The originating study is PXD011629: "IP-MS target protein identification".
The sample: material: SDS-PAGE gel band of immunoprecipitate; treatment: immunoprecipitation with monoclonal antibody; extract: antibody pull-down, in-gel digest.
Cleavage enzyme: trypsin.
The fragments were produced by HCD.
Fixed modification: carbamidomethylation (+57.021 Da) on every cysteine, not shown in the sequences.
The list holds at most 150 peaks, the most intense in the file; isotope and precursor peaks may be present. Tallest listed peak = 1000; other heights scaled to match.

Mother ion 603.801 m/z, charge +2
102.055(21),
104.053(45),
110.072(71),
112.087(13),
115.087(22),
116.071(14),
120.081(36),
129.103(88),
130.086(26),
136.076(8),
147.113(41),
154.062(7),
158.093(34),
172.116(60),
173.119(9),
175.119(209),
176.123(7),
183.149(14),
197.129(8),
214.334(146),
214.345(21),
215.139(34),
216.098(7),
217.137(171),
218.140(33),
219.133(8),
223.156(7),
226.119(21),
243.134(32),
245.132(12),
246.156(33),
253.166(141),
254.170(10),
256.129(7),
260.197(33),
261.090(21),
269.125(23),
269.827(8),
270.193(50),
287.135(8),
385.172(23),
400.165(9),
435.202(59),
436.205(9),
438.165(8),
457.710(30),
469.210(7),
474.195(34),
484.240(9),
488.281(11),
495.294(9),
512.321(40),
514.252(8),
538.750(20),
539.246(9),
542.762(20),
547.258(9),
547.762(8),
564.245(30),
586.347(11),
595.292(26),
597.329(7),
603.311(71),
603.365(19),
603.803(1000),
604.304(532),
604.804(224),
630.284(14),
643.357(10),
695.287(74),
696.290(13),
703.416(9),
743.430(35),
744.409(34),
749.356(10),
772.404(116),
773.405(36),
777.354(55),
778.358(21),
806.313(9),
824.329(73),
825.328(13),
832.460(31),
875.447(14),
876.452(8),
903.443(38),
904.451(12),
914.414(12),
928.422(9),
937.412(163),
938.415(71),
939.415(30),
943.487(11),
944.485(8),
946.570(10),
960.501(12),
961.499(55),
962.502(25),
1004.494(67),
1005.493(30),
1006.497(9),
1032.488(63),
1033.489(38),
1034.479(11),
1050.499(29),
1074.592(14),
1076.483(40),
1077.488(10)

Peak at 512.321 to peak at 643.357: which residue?
Gap 131.036: methionine (M), residue mass 131.040.

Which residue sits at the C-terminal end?
That is arginine (R).

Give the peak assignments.
mz,ion
175.119,y1
435.202,y3
564.245,y4
695.287,y5
824.329,y6
937.412,y7
469.210,y7^2+
547.258,y8^2+
270.193,b2
512.321,b4
643.357,b5
772.404,b6
903.443,b7
1032.488,b8
158.093,y1-NH3
287.135,y2-NH3
806.313,y6-H2O
1076.483,y8-NH3
538.750,y8-NH3^2+
253.166,b2-NH3
495.294,b4-NH3
744.409,a6
875.447,a7
1004.494,a8
595.292,parent-NH3^2+
603.803,parent^2+
215.139,internal-LE-CO
243.134,internal-LE
261.090,internal-EM
102.055,Imm-E
104.053,Imm-M
112.087,Imm-R-NH3
176.123,y1 isotope
254.170,b2-NH3 isotope
436.205,y3 isotope
539.246,y8-NH3^2+ isotope
547.762,y8^2+ isotope
604.304,parent^2+ isotope
604.804,parent^2+ 2nd isotope
696.290,y5 isotope
773.405,b6 isotope
825.328,y6 isotope
876.452,a7 isotope
904.451,b7 isotope
938.415,y7 isotope
939.415,y7 2nd isotope
1005.493,a8 isotope
1006.497,a8 2nd isotope
1033.489,b8 isotope
1077.488,y8-NH3 isotope

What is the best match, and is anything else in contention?
LRLEMEMER
Probability: 0.99

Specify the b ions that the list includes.
b2, b4, b5, b6, b7 and b8.

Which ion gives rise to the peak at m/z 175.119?
m/z 175.119: y1, the last residue (R), charge 1+.

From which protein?
Unconventional myosin-XVIIIa (MYO18A, Q92614, Homo sapiens), residues 1573 to 1581 (not unique: other genes encoding it, 2).

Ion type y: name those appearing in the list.
y1, y3, y4, y5, y6, y7 and y8.